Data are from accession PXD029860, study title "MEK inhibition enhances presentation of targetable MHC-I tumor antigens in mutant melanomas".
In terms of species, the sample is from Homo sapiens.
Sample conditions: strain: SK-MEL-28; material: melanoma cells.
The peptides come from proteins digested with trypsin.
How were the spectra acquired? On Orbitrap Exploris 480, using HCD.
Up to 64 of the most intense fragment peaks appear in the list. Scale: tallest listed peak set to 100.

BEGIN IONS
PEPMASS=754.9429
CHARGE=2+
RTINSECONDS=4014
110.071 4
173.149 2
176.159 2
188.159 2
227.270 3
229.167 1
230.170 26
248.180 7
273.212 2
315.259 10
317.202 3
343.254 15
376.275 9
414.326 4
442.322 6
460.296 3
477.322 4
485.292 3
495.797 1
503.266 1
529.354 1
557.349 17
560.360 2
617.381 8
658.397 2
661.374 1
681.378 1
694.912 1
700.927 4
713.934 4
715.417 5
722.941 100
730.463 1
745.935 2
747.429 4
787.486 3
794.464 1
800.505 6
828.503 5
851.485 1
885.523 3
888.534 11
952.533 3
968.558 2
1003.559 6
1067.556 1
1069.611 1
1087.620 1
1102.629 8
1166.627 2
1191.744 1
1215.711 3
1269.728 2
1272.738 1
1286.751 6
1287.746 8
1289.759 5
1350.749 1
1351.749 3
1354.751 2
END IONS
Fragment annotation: 722.941 is precursor-CH4SO++, 230.170 is cleaved tag, 557.349 is b3, 343.254 is b1, 888.534 is y7-CH4SO, 315.259 is a1, 376.275 is y1, 1102.629 is y9-CH4SO, 617.381 is y4-CH4SO, 442.322 is b2, 800.505 is a6, 1003.559 is y8-CH4SO, 715.417 is b5, 828.503 is b6, 414.326 is a2, 477.322 is y2, 460.296 is y2-NH3, 787.486 is y6-CH4SO, 885.523 is b7, 952.533 is y7, 658.397 is b4, 560.360 is y3-CH4SO, 745.935 is precursor-H2O++, 1166.627 is y9, 968.558 is b8-CH4SO, 681.378 is y4, 730.463 is y5-CH4SO, 851.485 is y6, 794.464 is y5, 1067.556 is y8, 1069.611 is b9-CH4SO, 529.354 is a3
Best hit: [+229.1629]-LVDTGIGM[+15.9949]TK[+229.1629] (prob. 0.70); [+229.1629]-IVDTGIGM[+15.9949]TK[+229.1629] (prob. 0.25)
Measured neutral mass: 1507.871 Da